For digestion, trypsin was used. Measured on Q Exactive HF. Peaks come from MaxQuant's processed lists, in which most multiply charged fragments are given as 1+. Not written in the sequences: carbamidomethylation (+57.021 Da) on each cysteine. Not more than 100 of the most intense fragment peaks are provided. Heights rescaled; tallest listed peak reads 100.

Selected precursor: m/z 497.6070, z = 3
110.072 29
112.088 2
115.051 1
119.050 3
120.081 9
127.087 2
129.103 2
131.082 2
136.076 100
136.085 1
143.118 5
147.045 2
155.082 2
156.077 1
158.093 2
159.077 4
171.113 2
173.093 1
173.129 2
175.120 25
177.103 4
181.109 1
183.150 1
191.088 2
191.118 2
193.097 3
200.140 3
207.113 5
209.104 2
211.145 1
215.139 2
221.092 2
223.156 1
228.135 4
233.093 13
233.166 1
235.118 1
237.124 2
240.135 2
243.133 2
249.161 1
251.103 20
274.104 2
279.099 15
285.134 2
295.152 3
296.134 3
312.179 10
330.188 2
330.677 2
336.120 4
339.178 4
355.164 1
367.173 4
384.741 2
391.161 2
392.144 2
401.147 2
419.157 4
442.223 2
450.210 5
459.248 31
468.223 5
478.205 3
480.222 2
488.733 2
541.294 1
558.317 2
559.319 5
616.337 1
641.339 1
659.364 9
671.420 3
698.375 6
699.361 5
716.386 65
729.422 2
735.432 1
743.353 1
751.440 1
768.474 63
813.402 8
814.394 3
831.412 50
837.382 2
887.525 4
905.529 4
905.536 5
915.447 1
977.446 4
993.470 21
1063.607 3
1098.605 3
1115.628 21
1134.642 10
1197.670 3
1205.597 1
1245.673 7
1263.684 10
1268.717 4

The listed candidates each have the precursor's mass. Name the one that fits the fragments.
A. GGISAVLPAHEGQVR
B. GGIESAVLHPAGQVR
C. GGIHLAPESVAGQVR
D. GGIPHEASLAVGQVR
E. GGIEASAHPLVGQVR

The answer is E, GGIEASAHPLVGQVR. Matched b and y ions by option: 4 for A, 5 for B, 4 for C, 4 for D and 10 for E.

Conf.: 0.99
Explained peaks:
768.474  y7
110.072  imm H
175.120  y1
1263.684  y12
1134.642  y11
1245.673  y12-H2O
228.135  b3
905.529  y8
367.173  internal ASAH
1063.607  y10
200.140  a3
296.134  internal SAH
671.420  y6
112.088  imm R-NH3
158.093  y1-NH3
384.741  y7 2+
115.051  b2